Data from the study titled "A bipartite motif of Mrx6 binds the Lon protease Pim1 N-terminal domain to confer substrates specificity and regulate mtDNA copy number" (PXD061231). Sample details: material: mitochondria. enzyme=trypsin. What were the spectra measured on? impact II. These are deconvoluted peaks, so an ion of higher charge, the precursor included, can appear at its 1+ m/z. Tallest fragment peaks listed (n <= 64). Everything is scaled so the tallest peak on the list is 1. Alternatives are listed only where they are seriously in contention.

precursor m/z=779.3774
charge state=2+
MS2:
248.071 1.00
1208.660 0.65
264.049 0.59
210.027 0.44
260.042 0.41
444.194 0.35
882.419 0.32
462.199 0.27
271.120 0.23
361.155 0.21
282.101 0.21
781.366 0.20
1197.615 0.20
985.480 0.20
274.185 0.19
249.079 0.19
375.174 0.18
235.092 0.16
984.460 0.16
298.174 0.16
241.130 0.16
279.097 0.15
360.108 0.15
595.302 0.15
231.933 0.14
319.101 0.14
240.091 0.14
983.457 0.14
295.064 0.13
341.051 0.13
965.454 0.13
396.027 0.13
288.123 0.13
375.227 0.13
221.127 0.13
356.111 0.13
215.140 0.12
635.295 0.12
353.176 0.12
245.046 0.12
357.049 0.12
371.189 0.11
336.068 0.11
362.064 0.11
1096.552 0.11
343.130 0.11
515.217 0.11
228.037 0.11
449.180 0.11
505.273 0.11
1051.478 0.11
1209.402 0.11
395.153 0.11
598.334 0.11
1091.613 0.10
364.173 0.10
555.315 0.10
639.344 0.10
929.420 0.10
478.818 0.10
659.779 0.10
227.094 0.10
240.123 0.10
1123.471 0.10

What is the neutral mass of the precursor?
(m/z − 1.00728) × 2 = 1556.740 Da.

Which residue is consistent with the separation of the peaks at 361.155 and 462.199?
Spacing 101.044 -> threonine (T), residue mass 101.048.

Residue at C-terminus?
K, lysine.

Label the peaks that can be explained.
b(2) at 248.071 | b(3) at 361.155 | y(3) at 375.227 | b(4)-H2O at 444.194 | b(4) at 462.199 | y(5) at 595.302 | y(7) at 781.366 | y(8) at 882.419 | y(9)-H2O at 965.454 | y(9) at 983.457 | y(9) M+1 at 984.460 | y(10) at 1096.552 | y(11) at 1197.615

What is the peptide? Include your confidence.
SC[Carbamidomethyl]ITITTGEGYDLK
Confidence: high, 99%

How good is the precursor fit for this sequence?
The error is +0.7 ppm relative to the theoretical m/z of 779.3769.